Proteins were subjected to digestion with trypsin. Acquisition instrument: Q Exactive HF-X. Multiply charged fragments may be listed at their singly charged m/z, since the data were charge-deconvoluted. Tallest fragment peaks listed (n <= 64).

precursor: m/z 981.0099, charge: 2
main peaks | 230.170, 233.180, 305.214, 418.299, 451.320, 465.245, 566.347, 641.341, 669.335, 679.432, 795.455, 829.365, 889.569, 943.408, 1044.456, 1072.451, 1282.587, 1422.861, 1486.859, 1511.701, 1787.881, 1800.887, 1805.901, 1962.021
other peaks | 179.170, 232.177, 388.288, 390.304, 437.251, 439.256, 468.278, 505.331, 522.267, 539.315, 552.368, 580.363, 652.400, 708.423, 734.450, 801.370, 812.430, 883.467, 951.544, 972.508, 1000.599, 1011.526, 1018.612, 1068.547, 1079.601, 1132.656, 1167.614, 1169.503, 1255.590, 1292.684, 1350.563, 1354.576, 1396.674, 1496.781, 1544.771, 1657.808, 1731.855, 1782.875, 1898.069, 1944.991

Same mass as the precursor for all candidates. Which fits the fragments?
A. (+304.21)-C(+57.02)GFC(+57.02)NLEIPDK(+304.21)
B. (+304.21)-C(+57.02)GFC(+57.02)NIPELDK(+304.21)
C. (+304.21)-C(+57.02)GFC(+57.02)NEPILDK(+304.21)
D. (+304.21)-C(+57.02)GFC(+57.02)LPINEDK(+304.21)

Option C.

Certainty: 0.99
Labelled peaks: {"305.21": "tag ion", "437.25": "a1", "439.26": "int. PILD", "451.32": "y1", "465.25": "b1", "522.27": "b2", "566.35": "y2", "641.34": "a3", "669.34": "b3", "679.43": "y3", "801.37": "a4", "829.37": "b4", "889.57": "y5", "943.41": "b5", "1000.60": "y6-H2O", "1018.61": "y6", "1044.46": "a6", "1072.45": "b6", "1132.66": "y7", "1169.50": "b7", "1282.59": "b8", "1292.68": "y8", "1496.78": "y10"}